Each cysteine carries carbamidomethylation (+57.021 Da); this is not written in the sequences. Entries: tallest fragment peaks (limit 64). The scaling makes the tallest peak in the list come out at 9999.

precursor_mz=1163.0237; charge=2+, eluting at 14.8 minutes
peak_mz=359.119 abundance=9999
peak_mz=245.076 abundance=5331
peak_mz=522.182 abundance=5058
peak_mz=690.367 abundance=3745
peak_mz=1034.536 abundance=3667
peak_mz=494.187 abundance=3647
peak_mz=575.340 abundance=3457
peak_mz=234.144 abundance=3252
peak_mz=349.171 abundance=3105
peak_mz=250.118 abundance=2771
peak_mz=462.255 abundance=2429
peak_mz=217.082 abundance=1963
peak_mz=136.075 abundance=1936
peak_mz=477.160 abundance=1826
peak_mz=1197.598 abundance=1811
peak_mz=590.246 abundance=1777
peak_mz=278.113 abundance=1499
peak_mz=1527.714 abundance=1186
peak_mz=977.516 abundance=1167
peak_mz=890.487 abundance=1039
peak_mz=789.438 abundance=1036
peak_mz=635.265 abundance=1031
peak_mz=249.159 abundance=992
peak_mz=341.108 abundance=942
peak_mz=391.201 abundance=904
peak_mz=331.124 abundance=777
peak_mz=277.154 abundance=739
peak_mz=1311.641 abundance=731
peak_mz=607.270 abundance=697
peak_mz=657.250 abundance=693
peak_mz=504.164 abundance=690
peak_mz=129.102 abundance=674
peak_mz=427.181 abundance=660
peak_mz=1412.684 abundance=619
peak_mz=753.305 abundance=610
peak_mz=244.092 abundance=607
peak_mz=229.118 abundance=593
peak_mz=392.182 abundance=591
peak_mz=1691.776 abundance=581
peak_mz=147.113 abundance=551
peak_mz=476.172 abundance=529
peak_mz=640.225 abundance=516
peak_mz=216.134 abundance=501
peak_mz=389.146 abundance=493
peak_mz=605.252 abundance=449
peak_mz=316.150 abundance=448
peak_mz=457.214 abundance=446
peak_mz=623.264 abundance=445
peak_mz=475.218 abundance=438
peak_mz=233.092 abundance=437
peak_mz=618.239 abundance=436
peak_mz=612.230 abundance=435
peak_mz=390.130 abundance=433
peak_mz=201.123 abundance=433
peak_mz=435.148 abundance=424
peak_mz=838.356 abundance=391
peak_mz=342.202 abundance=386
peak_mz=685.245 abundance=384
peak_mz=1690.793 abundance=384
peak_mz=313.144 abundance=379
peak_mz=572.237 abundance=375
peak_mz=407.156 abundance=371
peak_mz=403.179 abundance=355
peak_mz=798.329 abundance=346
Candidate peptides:
1. DENYLYDTNYGSTVDLLDSK (very strong, 99%)
Modified residues: none
Chemical formula: C101H149N23O40
Calculated mass: 2324.0332 Da
Error: -0.2 ppm
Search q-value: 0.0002
Neutral mass: 2324.033 Da
Residues the ladder does not order: D1-E2
Assignments: y1-H2O 129.102, immonium Y 136.075, y1 147.113, TV internal 201.123, y2-H2O 216.134, a2 217.082, DL internal 229.118, y2 234.144, EN internal 244.092, b2 245.076, YL-CO internal 249.159, NY-CO internal 250.118, YL internal 277.154, NY internal 278.113, TVD internal 316.150, a3 331.124, b3-H2O 341.108, DLL internal 342.202, y3 349.171, b3 359.119, ENY-H2O internal 389.146, LYD internal 392.182, STVD internal 403.179, ENY internal 407.156, y4 462.255, a4 494.187, b4 522.182, y5 575.340, a5 607.270, b5-NH3 618.239, b5 635.265, y6 690.367, y7 789.438, b6 798.329, y8 890.487, y9 977.516, y10 1034.536, y11 1197.598, y12 1311.641, y13 1412.684, y14 1527.714, y15 1690.793

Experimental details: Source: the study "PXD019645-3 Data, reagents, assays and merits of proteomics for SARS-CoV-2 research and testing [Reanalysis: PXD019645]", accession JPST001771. The sample: material: cells. The peptides result from digestion with trypsin. The peptides were measured on Orbitrap Fusion Lumos.